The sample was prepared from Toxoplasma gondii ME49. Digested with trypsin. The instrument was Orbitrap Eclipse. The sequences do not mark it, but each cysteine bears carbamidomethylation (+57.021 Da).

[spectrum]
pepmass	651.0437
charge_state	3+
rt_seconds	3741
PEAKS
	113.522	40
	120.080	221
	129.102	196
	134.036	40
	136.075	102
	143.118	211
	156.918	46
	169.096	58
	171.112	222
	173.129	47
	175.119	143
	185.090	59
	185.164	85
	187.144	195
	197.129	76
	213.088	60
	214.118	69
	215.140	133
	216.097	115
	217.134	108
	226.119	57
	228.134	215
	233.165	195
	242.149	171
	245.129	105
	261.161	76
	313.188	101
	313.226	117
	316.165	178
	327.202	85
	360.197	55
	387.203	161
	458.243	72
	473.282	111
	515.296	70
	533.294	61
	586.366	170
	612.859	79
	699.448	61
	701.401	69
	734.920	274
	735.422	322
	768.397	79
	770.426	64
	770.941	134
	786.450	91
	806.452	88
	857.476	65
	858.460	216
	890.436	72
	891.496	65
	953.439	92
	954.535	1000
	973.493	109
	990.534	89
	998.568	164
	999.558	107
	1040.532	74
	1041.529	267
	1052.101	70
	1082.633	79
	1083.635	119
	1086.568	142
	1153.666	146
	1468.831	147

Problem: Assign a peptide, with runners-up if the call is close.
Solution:
1. VAGLAAPFAAKPATQTAPIR, probability 99%

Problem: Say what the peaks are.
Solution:
120.080: imm. F
143.118: a2
171.112: b2
175.119: y1
228.134: b3
242.149: int AGL
313.188: int AGLA
316.165: int APF
387.203: int AAPF
515.296: int PFAAK
612.859: y12++
734.920: y14++
735.422: y14++ M+1
770.426: y15++
786.450: y7
857.476: y8
954.535: y9
1082.633: y10
1153.666: y11
1468.831: y14
Probably co-isolated: KPQM(ox)FSM(ox)APDSLLLQGR [z=3] - y3 360.197, y4 473.282, y5 586.366, y6 699.448, y9 998.568